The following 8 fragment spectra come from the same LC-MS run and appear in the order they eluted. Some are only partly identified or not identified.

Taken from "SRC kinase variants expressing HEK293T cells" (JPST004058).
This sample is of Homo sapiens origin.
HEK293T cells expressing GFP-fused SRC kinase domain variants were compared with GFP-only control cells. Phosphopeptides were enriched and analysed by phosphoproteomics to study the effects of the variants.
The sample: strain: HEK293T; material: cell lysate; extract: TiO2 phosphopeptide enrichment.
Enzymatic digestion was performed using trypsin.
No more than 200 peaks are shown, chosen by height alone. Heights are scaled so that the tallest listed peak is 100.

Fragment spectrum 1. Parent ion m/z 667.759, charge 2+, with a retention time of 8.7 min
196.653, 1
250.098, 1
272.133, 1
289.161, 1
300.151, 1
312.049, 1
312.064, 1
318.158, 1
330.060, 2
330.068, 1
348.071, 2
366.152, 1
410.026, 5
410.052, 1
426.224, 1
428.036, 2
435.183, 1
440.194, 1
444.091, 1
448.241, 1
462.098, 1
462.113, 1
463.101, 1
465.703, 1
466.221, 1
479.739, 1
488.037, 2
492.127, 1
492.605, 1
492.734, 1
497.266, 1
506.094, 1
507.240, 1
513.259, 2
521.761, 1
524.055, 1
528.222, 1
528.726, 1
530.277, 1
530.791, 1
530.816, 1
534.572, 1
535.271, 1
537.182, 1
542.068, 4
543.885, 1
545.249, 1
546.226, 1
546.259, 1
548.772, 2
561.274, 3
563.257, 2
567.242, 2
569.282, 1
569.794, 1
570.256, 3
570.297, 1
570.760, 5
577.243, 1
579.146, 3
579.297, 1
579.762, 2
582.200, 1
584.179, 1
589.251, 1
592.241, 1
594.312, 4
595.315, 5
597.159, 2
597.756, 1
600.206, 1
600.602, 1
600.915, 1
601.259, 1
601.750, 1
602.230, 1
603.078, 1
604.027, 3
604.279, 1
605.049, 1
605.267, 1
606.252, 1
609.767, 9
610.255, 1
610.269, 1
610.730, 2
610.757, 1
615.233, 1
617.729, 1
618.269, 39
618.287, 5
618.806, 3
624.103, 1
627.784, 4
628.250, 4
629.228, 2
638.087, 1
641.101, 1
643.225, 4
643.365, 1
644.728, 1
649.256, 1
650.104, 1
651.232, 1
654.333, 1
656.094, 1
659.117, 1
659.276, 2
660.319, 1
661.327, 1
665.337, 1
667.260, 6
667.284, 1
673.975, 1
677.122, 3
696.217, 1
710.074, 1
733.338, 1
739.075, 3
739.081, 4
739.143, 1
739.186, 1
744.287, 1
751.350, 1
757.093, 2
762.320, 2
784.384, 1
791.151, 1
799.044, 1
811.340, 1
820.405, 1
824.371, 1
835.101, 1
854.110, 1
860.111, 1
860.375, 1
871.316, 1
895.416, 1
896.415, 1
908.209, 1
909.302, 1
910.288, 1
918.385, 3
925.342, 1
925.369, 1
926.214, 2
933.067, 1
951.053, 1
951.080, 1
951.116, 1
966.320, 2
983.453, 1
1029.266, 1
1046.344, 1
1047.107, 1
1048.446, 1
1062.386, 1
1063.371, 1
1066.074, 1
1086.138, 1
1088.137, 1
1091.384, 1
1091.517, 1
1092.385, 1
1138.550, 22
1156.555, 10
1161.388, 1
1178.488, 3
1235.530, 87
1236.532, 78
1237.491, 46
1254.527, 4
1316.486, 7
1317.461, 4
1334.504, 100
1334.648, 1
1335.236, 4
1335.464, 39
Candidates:
#1 SRSY(+79.97)S(+79.97)PAHNR, probability 0.50
#2 SRS(+79.97)Y(+79.97)SPAHNR, probability 0.10
#3 S(+79.97)RSY(+79.97)SPAHNR, probability 0.10
#4 S(+79.97)RSYS(+79.97)PAHNR, probability 0.10
The peaks do not settle the modification site.
Species: Homo sapiens
Annotated peaks (top candidate):
precursor 1334.504
b5-H3PO4 643.225
y5 594.312
y3 426.224
y8 1091.384
y2-NH3 272.133
y9-H2O^2 615.233
y8+i 1092.385
b8 1046.344
y2 289.161
y8-H2O^2 537.182
b7 909.302
y4 497.266
y6-NH3 744.287

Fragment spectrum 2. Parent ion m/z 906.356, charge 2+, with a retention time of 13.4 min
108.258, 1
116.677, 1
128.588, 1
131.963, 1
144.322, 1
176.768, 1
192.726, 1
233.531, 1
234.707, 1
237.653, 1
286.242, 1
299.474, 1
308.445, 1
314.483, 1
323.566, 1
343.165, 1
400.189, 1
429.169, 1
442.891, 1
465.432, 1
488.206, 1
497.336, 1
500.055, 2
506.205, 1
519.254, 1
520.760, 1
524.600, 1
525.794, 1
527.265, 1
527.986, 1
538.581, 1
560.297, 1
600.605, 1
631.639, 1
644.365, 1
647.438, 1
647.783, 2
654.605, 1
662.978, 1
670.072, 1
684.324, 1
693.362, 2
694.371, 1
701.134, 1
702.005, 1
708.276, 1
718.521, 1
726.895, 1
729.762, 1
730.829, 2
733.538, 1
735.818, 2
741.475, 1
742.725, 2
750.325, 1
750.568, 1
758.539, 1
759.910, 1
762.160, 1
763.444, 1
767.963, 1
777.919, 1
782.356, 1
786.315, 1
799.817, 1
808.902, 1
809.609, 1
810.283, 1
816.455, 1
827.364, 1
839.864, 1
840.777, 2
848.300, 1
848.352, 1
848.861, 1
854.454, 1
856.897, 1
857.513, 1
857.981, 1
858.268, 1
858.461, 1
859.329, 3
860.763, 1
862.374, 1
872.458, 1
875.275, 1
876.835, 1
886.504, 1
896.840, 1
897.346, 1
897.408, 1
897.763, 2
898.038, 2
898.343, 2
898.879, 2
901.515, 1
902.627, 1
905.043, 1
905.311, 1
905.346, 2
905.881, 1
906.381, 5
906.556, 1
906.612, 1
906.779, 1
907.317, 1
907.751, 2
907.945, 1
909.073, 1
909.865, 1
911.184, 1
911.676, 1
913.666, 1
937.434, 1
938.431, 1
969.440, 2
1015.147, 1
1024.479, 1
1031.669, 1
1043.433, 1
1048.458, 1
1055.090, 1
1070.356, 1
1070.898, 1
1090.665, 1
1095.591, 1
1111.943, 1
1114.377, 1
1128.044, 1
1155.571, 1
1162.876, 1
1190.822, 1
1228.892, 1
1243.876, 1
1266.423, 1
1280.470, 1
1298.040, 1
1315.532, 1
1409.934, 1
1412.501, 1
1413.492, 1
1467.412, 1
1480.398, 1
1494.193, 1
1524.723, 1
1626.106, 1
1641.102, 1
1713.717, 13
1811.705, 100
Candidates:
#1 RENPPVEDS(+79.97)SDEDDK, probability 0.35
#2 RENPPVEDSS(+79.97)DEDDK, probability 0.25
The peaks do not settle the modification site.
Annotated peaks (top candidate):
precursor 1811.705
b6 693.362
y7 875.275
precursor-H2O^2 897.346
b3 400.189
b8+i 938.431
b8 937.434
b6+i 694.371
y6 708.276
y12 1412.501
y4 506.205
y4-H2O 488.206

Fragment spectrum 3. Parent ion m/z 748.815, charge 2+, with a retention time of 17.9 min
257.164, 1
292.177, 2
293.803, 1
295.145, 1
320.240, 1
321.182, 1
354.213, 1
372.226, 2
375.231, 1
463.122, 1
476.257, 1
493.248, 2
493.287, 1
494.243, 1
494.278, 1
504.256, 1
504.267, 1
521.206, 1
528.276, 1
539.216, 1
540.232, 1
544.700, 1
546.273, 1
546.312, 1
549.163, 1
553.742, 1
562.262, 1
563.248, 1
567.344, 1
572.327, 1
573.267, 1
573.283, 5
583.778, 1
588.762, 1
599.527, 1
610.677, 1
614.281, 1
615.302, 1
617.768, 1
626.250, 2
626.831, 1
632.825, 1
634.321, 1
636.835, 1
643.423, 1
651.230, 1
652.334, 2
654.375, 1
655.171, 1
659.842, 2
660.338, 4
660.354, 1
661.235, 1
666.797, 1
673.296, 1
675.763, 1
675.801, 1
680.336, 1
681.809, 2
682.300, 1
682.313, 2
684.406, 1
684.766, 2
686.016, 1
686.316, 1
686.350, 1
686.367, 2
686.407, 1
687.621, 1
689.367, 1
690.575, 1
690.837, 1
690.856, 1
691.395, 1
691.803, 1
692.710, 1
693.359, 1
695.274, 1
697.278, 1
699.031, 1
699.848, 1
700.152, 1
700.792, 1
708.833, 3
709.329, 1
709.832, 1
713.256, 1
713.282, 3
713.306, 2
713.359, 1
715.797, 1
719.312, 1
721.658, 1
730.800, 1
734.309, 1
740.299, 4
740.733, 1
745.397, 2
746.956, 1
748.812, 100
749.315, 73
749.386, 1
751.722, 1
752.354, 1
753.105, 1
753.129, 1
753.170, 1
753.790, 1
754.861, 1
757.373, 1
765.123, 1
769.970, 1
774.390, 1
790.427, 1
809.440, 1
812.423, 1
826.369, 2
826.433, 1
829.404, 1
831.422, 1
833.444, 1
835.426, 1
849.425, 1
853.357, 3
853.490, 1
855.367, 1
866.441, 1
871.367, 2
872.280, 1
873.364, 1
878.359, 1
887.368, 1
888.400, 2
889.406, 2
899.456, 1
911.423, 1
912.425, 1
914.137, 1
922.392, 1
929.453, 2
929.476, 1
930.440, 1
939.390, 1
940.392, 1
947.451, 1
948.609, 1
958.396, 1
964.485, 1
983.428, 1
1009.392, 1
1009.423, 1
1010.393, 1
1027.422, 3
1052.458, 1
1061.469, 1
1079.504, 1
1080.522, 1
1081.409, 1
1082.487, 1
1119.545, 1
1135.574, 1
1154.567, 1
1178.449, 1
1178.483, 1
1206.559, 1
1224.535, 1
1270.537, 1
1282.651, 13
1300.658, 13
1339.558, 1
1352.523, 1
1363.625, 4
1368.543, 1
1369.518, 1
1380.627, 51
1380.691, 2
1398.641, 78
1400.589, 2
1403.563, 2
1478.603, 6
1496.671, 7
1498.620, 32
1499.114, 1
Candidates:
#1 RYPSS(+79.97)ISSS(+79.97)PQK, probability 0.50
#2 RYPS(+79.97)SISSS(+79.97)PQK, probability 0.35
The peaks do not settle the modification site.
Annotated peaks (top candidate):
precursor^2 748.812
precursor^2+i 749.315
b5-H3PO4 573.283
precursor-NH3^2 740.299
b9-H3PO4 1027.422
y6 713.282
b7-H2O 853.357
a2 292.177
y3 372.226
b7 871.367
b6-H3PO4 686.367
y7 826.369
y5 626.250
y10-H3PO4^2 540.232
b11^2 675.763
y4 539.216
y4-H2O 521.206
a4 476.257
b8 958.396
y6-H3PO4 615.302
y6-H2O 695.274
y3-H2O 354.213
b4 504.256
y5-H3PO4 528.276

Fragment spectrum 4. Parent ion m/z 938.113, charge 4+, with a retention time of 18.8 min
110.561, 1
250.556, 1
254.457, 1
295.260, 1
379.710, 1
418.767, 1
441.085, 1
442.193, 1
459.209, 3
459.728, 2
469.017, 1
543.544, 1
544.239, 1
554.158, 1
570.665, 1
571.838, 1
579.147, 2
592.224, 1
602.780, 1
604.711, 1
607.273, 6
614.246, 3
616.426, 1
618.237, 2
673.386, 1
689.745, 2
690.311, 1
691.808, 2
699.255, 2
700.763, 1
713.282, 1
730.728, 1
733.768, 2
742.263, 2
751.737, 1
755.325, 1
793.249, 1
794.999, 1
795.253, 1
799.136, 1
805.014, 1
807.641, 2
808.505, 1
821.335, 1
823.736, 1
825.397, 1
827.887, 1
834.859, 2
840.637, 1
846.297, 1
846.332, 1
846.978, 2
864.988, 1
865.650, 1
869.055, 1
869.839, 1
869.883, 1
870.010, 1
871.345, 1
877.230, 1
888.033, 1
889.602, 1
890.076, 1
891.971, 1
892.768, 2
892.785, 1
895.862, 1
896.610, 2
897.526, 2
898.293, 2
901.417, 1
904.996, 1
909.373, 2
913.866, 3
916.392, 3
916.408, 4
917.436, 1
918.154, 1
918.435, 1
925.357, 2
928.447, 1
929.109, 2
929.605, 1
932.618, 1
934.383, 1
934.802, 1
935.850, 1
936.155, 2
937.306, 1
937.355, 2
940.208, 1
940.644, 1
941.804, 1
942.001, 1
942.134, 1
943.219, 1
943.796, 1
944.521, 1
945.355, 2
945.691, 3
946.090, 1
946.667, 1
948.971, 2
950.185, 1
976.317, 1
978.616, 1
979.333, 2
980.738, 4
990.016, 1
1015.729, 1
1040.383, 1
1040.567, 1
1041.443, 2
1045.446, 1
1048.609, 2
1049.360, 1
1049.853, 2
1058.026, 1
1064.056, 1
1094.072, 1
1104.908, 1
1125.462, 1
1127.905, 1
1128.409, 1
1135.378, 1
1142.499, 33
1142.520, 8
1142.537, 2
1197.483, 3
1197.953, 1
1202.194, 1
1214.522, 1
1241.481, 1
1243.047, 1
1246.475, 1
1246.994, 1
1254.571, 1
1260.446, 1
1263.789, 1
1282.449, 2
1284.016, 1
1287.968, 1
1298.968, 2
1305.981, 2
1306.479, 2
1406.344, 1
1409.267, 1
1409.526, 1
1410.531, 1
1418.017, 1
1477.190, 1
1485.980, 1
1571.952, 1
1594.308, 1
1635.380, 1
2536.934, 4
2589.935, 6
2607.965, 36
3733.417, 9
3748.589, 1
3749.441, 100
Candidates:
#1 QRS(+79.97)DDESPSTSSGS(+79.97)SDADQRDPAAPEPEEQEER, probability 0.20
#2 QRS(+79.97)DDESPSTSSGSS(+79.97)DADQRDPAAPEPEEQEER, probability 0.15
#3 QRS(+79.97)DDESPSTSS(+79.97)GSSDADQRDPAAPEPEEQEER, probability 0.15
#4 QRS(+79.97)DDESPSTS(+79.97)SGSSDADQRDPAAPEPEEQEER, probability 0.15
The peaks do not settle the modification site.
Annotated peaks (top candidate):
precursor 3749.441
b24 2607.965
y9 1142.499
y10^2 607.273
b24-H2O 2589.935
y7 916.408
b23 2536.934
b26^3+i 945.691
b26^3 945.355
b7 898.293
y18^2 1041.443
b13-NH3^2 699.255
b19^2+i 1049.853
b14-H3PO4^2 742.263
b10^2 592.224
b6-H2O 793.249
y4-NH3 544.239
b19^2 1049.360
y5 690.311
y23^2 1284.016
b23-NH3^2 1260.446
y9-NH3 1125.462
b18-H2O^2 976.317
b6-H3PO4 713.282
y8 1045.446
b23^3 846.297

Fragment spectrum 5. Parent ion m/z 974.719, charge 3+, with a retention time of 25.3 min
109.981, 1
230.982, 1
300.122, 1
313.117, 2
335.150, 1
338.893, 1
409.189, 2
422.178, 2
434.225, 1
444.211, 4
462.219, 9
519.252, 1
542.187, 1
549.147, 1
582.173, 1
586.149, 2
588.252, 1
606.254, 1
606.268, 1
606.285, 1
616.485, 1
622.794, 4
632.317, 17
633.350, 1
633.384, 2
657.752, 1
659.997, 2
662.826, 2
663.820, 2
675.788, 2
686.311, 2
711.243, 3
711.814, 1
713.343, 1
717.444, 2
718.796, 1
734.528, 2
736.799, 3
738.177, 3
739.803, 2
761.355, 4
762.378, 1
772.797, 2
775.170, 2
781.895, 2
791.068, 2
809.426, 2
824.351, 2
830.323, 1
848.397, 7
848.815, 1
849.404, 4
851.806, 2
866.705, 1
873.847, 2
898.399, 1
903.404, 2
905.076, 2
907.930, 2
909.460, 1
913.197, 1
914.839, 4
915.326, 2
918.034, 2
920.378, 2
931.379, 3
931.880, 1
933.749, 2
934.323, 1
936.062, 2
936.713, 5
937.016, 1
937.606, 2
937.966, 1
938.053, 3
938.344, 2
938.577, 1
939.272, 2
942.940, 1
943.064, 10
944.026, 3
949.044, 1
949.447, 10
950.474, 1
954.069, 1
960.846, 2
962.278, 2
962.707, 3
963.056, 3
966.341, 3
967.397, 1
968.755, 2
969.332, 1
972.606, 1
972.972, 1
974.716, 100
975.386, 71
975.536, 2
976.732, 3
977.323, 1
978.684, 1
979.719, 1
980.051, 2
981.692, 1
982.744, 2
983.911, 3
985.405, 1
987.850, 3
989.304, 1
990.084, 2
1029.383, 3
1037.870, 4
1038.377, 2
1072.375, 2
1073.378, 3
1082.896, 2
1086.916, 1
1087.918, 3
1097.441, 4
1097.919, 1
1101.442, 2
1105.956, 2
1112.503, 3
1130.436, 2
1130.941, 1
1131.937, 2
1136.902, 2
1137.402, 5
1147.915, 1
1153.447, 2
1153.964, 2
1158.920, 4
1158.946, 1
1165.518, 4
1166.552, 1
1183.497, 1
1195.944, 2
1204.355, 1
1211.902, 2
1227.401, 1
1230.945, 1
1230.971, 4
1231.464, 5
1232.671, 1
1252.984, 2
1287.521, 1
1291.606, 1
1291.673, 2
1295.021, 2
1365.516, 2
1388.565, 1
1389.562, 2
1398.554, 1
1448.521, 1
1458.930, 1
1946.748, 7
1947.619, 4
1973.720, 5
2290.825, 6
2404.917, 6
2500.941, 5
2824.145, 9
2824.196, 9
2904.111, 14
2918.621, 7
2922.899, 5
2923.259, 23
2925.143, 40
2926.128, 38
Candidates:
#1 SSSSLGSGSSRDSIS(+79.97)S(+79.97)DSETSEPLSC(+57.02)R, probability 0.15
#2 SSSSLGSGSSRDS(+79.97)ISS(+79.97)DSETSEPLSC(+57.02)R, probability 0.15
#3 SSSSLGSGSSRDS(+79.97)IS(+79.97)SDSETSEPLSC(+57.02)R, probability 0.10
#4 SSSSLGSGSS(+79.97)RDSIS(+79.97)SDSETSEPLSC(+57.02)R, probability 0.05
The peaks do not settle the modification site.
Annotated peaks (top candidate):
precursor^3 974.716
y5 632.317
y8 949.447
b5 462.219
y7 848.397
b22 2290.825
y22^2+i 1231.464
b19 1973.720
b22-NH3^2 1137.402
b24 2500.941
y7+i 849.404
y10 1165.518
y20^2 1158.920
y6 761.355
b5-H2O 444.211
b20^2 1037.870
y22^2 1230.971
b20-NH3^2 1029.383
b20^2+i 1038.377
y19^2 1130.436
y3 422.178
y21-H3PO4^2 1153.447
b21-H2O^2 1072.375
b22-H2O^2 1136.902
b18-H3PO4^2 873.847
b26-H2O^2 1365.516
b17-H3PO4^2 830.323
b7-H2O 588.252
y19^2+i 1130.941
y23^2 1287.521
y18^2 1086.916
b7 606.268
a5 434.225
y2 335.150

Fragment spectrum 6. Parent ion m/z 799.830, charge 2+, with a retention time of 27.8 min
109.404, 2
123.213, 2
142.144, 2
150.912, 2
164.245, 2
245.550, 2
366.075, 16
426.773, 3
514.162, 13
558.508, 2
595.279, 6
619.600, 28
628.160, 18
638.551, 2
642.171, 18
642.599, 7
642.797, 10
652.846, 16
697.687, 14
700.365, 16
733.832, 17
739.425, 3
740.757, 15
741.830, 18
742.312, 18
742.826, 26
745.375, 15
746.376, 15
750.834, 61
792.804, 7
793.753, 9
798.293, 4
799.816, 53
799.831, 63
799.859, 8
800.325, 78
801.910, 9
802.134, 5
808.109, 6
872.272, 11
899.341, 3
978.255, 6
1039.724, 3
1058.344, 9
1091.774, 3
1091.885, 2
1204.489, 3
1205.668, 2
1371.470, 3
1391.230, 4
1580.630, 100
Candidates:
#1 SPPPESM(+15.99)DT(+79.97)PTSTR, probability 0.25
#2 SPPPESM(+15.99)DTPTS(+79.97)TR, probability 0.15
#3 SPPPESM(+15.99)DTPTST(+79.97)R, probability 0.10
#4 SPPPESM(+15.99)DTPT(+79.97)STR, probability 0.05
The peaks do not settle the modification site.
Annotated peaks (top candidate):
precursor-H3PO4^2 750.834
b7 742.312
b6 595.279

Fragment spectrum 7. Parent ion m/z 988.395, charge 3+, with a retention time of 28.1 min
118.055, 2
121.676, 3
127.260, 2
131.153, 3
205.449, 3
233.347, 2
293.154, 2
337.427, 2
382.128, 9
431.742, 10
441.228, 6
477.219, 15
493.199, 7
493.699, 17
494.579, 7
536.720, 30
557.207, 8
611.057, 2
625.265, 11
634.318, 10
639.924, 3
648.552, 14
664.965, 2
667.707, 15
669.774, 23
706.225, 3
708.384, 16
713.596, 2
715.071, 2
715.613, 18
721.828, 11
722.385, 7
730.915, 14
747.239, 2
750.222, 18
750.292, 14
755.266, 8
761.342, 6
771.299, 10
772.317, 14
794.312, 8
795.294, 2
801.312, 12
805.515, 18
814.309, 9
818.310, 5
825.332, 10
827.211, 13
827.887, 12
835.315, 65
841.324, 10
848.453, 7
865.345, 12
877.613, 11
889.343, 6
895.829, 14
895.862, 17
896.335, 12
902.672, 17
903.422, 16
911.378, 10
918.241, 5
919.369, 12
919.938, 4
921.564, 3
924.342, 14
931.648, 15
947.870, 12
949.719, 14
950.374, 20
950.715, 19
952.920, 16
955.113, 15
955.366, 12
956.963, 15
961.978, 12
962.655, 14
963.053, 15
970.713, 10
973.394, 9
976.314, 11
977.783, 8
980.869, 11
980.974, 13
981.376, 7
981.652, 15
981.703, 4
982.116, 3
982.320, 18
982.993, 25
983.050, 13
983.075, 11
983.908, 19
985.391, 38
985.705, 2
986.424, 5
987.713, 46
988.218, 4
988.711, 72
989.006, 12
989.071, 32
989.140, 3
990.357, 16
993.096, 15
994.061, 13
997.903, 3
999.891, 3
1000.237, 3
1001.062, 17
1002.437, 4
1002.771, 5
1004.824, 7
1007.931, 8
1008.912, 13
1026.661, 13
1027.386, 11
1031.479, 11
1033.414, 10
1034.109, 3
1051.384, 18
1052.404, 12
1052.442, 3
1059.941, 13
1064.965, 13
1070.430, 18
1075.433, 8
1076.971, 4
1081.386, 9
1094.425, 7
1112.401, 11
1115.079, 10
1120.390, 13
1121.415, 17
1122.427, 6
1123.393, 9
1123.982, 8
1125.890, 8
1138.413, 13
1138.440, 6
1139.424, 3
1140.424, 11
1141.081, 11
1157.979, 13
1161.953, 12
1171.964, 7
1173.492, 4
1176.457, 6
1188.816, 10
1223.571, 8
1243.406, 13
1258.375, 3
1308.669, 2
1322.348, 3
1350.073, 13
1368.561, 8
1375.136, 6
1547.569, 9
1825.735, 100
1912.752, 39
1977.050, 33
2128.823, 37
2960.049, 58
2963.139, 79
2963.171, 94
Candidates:
#1 SGSMEEDVDTSPGGDYYTSPSS(+79.97)PTSSSR, probability 0.85
Modifications: phosphorylation on S22; Species: Homo sapiens
Annotated peaks:
y17 1825.735
precursor 2963.139
b8 835.315
y18 1912.752
y9 985.391
y20 2128.823
y10^2 536.720
b10 1051.384
y13^2 750.292
b11-H2O 1120.390
b11 1138.413
y7 801.312
y18-H2O^2 947.870
y6 634.318
y22^2 1171.964
y9^2 493.199
y11 1173.492
b11+i 1139.424

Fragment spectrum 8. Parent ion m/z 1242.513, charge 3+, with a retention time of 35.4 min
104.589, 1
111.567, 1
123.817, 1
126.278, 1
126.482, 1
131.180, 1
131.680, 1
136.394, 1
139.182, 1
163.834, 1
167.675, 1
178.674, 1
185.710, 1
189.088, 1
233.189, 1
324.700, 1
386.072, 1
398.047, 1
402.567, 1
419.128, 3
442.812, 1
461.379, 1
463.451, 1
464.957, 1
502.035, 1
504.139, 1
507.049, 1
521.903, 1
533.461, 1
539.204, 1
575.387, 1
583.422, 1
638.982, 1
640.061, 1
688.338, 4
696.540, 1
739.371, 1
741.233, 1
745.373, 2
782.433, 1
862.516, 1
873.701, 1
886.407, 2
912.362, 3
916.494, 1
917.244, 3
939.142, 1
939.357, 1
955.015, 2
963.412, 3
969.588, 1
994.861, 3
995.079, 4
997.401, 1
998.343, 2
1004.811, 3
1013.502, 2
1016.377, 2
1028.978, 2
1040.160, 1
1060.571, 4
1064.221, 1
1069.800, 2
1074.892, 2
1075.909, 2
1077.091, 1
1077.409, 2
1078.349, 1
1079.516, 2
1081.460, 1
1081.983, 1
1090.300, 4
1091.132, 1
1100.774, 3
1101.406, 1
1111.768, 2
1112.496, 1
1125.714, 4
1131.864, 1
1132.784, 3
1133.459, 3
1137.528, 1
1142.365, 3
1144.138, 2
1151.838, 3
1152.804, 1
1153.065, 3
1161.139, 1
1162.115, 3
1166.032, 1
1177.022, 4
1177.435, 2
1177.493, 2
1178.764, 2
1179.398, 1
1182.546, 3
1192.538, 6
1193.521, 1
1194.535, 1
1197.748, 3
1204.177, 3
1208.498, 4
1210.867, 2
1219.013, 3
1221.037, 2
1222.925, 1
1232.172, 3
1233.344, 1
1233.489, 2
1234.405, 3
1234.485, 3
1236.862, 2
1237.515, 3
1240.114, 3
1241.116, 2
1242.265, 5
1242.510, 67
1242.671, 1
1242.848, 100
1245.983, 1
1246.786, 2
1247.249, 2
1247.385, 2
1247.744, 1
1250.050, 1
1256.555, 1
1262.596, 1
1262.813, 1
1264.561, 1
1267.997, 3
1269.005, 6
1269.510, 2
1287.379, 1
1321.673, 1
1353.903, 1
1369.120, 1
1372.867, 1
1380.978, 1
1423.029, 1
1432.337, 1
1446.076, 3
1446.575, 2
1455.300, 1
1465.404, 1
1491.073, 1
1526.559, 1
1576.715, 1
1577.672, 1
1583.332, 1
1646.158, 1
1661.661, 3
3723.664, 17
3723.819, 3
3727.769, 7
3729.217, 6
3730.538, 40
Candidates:
#1 ESIAESKS(+79.97)PEM(+15.99)SMQEDC(+57.02)ISDIAPMQTDEQTNK, probability 0.60
#2 ESIAESKS(+79.97)PEMSM(+15.99)QEDC(+57.02)ISDIAPMQTDEQTNK, probability 0.20
The peaks do not settle the modification site.
Annotated peaks (top candidate):
precursor^3+i 1242.848
precursor^3 1242.510
y12^2 688.338
b22^2 1267.997
y29^3 1132.784
b22-H3PO4^2 1219.013
b8 912.362
b25^2 1446.076
y21^2 1221.037
y20^2 1177.493
b7 745.373
b18^2 1074.892
b25^2+i 1446.575
y25^2 1491.073
a2 189.088